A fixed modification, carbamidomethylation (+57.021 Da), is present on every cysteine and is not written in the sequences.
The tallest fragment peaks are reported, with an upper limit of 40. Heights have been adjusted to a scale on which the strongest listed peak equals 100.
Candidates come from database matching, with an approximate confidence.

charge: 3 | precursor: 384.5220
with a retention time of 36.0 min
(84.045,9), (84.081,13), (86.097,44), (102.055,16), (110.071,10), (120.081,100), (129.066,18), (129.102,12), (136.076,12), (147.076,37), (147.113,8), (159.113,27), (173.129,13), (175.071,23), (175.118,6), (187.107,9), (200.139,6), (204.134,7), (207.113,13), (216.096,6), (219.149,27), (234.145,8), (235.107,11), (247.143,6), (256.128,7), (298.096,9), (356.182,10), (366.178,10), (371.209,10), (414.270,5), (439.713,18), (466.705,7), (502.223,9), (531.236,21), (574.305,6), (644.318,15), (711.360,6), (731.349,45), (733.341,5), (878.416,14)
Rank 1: SSVFSICHSK [99%]
Modifications: only the fixed ones | Error: +0.1 ppm | Intensity explained: 77% | Bonds covered: 7 of 9 | From protein: Mucin-2 (MUC2, Q02817) | Position in protein: 1056-1065 | Protein's organism: Homo sapiens | Order not shown by the fragments: C7-H8
Peak annotations: y1 at 147.113, y2 at 234.145, y4 at 531.236, y5 at 644.318, y6 at 731.349, y6++ at 366.178, y7 at 878.416, y7++ at 439.713, b2 at 175.071, y1-H2O at 129.102, b3-H2O at 256.128, a2 at 147.076, internal SV-CO at 159.113, internal SV at 187.107, internal FS-CO at 207.113, internal VF-CO at 219.149, internal FS at 235.107, internal VF at 247.143, internal CH at 298.096, imm K-NH3 at 84.081, imm L/I at 86.097, imm H at 110.071, imm F at 120.081

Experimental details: Proteins were subjected to digestion with trypsin.